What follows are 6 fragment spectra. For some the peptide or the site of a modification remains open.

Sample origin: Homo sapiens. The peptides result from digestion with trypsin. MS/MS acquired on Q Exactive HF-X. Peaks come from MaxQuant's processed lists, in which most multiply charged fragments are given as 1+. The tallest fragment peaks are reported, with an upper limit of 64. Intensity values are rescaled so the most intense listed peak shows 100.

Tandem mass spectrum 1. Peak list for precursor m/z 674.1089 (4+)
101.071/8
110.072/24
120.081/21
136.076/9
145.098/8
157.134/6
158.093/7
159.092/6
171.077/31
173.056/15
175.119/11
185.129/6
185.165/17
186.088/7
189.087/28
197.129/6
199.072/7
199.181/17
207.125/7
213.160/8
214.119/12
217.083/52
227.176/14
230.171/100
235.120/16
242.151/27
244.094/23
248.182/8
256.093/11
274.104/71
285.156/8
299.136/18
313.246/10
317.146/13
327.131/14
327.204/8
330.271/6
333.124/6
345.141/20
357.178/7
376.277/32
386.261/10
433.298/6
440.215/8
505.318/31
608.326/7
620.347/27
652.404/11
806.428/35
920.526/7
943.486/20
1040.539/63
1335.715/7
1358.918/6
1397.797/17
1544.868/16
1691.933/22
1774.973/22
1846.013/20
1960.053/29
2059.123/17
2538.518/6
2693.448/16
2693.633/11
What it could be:
  TDGALLVNAM[Oxidation]FFK[TMT6plex]PHWDEK[TMT6plex] [99%]
Formula: C119[13C]8H191N27[15N]2O33S
Theoretical neutral mass: 2692.4089 Da
Cleavages seen: 12 of 18
Protein: Serpin H1 (SERPINH1, P50454)
Residues: 195-213
Fragment matches: 230.171 (tag ion), 274.104 (b3), 1040.539 (y6), 217.083 (b2), 806.428 (y4), 376.277 (y1), 505.318 (y2), 1960.053 (y12-CH4SO), 189.087 (a2), 620.347 (y3), 242.151 (internal GAL), 110.072 (H immonium), 244.094 (internal DGA), 1691.933 (y9), 1774.973 (y10-CH4SO), 120.081 (F immonium), 943.486 (y5), 345.141 (b4), 1846.013 (y11-CH4SO), 185.165 (internal LV-CO), 2059.123 (y13-CH4SO), 199.181 (internal LL-CO), 1397.797 (y7), 1544.868 (y8), 235.120 (internal PH), 173.056 (internal DG), 227.176 (internal LL), 327.131 (b4-H2O), 317.146 (a4), 214.119 (internal VN), 256.093 (b3-H2O), 652.404 (internal FFK[TMT6plex]), 213.160 (internal LV), 285.156 (internal VNA), 440.215 (b5-H2O), 327.204 (internal LVN), 207.125 (internal PH-CO), 158.093 (internal NA-CO), 199.072 (b2-H2O), 186.088 (internal NA), 357.178 (internal DGAL), 333.124 (internal NAM[Oxidation]), 185.129 (internal AL), 157.134 (internal AL-CO), 159.092 (W immonium)

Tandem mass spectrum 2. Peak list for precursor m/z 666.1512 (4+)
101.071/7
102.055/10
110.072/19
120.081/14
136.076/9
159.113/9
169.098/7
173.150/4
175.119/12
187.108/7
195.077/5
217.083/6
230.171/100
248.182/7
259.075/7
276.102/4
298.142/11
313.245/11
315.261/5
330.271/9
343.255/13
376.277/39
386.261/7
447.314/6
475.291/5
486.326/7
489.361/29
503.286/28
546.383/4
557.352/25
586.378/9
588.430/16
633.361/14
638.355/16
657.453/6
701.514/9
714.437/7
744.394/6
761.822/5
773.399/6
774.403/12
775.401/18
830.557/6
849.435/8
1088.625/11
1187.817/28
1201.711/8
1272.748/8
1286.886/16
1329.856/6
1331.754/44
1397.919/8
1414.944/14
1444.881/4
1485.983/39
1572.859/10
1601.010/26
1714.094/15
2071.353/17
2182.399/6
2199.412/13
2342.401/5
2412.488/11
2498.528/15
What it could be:
  VSEM[Oxidation]QK[TMT6plex]LDAQVK[TMT6plex]ELVLK[TMT6plex] [99%]
Formula: C110[13C]12H212N25[15N]3O34S
Theoretical neutral mass: 2660.5755 Da
Cleavages seen: 14 of 16
Protein: Dolichyl-diphosphooligosaccharide--protein glycosyltransferase subunit 1 (RPN1, P04843)
Residues: 548-564
Fragment matches: 230.171 (tag ion), 376.277 (y1), 1485.983 (y9), 489.361 (y2), 1187.817 (y6), 1601.010 (y10), 2071.353 (y12), 1286.886 (y7), 588.430 (y3), 1714.094 (y11), 2498.528 (y16-CH4SO), 1414.944 (y8), 633.361 (internal M[Oxidation]QK[TMT6plex]), 2199.412 (y13), 298.142 (b3-H2O), 102.055 (E immonium), 701.514 (y4), 586.378 (internal K[TMT6plex]LD), 159.113 (a2), 1397.919 (y8-NH3), 714.437 (internal QK[TMT6plex]LD), 101.071 (Q immonium), 187.108 (b2), 169.098 (b2-H2O), 830.557 (y5), 2182.399 (y13-NH3)

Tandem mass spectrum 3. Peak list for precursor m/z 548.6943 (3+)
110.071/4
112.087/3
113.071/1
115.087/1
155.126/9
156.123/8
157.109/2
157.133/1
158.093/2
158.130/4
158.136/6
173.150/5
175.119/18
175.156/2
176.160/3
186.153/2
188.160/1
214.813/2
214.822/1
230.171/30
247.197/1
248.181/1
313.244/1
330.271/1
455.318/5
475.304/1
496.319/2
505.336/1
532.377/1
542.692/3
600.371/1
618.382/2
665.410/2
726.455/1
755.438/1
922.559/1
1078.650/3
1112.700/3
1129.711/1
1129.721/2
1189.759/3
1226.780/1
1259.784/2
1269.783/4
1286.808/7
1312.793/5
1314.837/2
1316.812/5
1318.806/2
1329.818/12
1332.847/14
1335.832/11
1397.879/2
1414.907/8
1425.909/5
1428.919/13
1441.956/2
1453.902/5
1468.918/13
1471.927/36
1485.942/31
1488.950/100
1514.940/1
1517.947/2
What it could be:
  [TMT6plex]-KPYHK[TMT6plex]K[TMT6plex]R [45%]
  K[TMT6plex]PYHK[TMT6plex]K[TMT6plex]R [45%]
The doubt is over which residue is modified.
Protein: Small ribosomal subunit protein eS8 (RPS8, P62241)
Residues: 19-25
Fragment matches (best match): 230.171 (tag ion), 175.119 (y1), 1286.808 (y6), 455.318 (b2), 110.071 (H immonium), 1269.783 (y6-NH3), 1189.759 (y5), 112.087 (R-NH3 immonium), 1112.700 (b5), 542.692 (prec-H2O^3+), 618.382 (b3), 157.109 (y1-H2O), 158.093 (y1-NH3), 600.371 (b3-H2O), 330.271 (a1), 755.438 (b4), 505.336 (y4-NH3^2+), 532.377 (y2)

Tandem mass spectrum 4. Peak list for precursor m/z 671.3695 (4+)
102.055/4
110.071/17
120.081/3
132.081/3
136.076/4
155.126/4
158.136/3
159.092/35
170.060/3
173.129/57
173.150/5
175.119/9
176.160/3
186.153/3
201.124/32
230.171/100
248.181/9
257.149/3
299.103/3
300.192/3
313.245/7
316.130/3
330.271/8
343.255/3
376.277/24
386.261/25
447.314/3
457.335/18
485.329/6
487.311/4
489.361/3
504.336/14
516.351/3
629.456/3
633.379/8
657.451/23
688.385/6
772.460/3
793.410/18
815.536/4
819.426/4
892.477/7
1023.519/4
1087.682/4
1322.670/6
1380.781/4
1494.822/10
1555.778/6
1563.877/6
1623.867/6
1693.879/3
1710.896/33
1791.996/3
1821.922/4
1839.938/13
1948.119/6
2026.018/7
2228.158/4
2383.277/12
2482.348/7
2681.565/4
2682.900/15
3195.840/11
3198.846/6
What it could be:
  SLVK[TMT6plex]WESENK[TMT6plex]MVC[Carbamidomethyl]EQK[TMT6plex] [99%]
Formula: C109[13C]12H199N26[15N]3O34S2
Theoretical neutral mass: 2681.4489 Da
Cleavages seen: 14 of 15
Protein: Cellular retinoic acid-binding protein 2 (CRABP2, P29373)
Residues: 84-99
Fragment matches: 230.171 (tag ion), 173.129 (a2), 159.092 (W immonium), 1710.896 (y10), 201.124 (b2), 376.277 (y1), 657.451 (b4), 793.410 (y4), 457.335 (internal VK[TMT6plex]), 504.336 (y2), 1839.938 (y11), 2383.277 (y13), 1494.822 (y8), 633.379 (y3), 2026.018 (y12), 892.477 (y5), 2482.348 (y14), 688.385 (internal SENK[TMT6plex]), 1623.867 (y9), 487.311 (y2-NH3), 1821.922 (y11-H2O), 102.055 (E immonium), 1380.781 (y7), 1023.519 (y6), 1693.879 (y10-NH3), 629.456 (a4), 316.130 (internal WE), 772.460 (internal VK[TMT6plex]WE), 300.192 (b3)

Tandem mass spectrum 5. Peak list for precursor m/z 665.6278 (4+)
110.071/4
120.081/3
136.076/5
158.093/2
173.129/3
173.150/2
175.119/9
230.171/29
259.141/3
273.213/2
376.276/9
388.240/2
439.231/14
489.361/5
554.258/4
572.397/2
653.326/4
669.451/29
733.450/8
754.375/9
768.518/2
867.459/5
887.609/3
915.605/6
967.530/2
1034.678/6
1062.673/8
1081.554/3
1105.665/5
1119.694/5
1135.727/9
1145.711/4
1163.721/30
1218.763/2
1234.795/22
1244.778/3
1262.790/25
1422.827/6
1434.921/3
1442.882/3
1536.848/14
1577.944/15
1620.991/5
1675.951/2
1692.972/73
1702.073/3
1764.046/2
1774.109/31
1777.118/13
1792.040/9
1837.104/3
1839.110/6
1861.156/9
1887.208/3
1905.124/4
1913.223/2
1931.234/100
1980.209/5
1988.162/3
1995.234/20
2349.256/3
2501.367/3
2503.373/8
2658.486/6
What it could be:
  [TMT6plex]-AK[TMT6plex]FK[TMT6plex]NWDDVLTVDYTR isolated at M+1 [99%]
Formula: C114[13C]12H195N26[15N]3O33
Theoretical neutral mass: 2657.4786 Da
Cleavages seen: 8 of 15
Protein: Protein flightless-1 homolog (FLII, Q13045)
Residues: 833-848
Fragment matches: 1692.972 (b8), 230.171 (tag ion), 1577.944 (b7), 439.231 (y3), 175.119 (y1), 1792.040 (b9), 754.375 (y6), 2658.486 (prec), 136.076 (Y immonium), 867.459 (y7), 653.326 (y5), 554.258 (y4), 1905.124 (b10), 1988.162 (b11-H2O), 1081.554 (y9), 259.141 (y2-NH3), 120.081 (F immonium), 1764.046 (a9), 1675.951 (b8-NH3), 273.213 (a1), 158.093 (y1-NH3)

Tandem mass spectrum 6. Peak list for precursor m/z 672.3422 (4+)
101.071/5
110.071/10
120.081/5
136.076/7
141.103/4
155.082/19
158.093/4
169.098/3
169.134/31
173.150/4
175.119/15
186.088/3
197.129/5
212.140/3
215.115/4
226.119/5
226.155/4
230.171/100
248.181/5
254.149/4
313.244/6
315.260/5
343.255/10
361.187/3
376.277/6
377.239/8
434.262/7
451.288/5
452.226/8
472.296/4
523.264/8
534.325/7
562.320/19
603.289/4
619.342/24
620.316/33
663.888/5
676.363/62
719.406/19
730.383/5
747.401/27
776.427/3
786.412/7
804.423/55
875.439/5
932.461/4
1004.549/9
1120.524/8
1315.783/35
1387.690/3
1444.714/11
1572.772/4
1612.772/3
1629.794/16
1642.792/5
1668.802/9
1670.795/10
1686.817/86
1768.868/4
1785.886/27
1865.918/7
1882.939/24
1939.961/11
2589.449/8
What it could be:
  [TMT6plex]-FGQGGAGPVGGQGPR[Methyl]GMGPGTPAGYGR [85%]
Formula: C113[13C]4H181N36[15N]O34S
Theoretical neutral mass: 2685.3397 Da
Cleavages seen: 21 of 26
Protein: Splicing factor, proline- and glutamine-rich (SFPQ, P23246)
Residues: 667-693
Fragment matches: 230.171 (tag ion), 1686.817 (y18), 676.363 (b5), 804.423 (b7), 620.316 (y6), 169.134 (internal PV-CO), 747.401 (b6), 1785.886 (y19), 1882.939 (y20), 619.342 (b4), 562.320 (b3), 155.082 (internal GP), 719.406 (a6), 1629.794 (y17), 175.119 (y1), 1939.961 (y21), 1444.714 (y15), 1668.802 (y18-H2O), 523.264 (y5), 377.239 (b1), 1120.524 (y12), 452.226 (y4), 534.325 (a3), 1865.918 (y20-NH3), 136.076 (Y immonium), 434.262 (b2), 786.412 (b7-H2O), 875.439 (y9), 197.129 (internal PV), 101.071 (Q immonium), 120.081 (F immonium), 226.119 (internal AGP), 932.461 (y10), 215.115 (y2-NH3), 158.093 (y1-NH3), 603.289 (y6-NH3), 141.103 (internal PA-CO), 1768.868 (y19-NH3), 1572.772 (y16), 254.149 (internal GPV), 1387.690 (y14), 169.098 (internal PA), 1612.772 (y17-NH3), 776.427 (a7), 361.187 (y7^2+), 186.088 (internal GQ)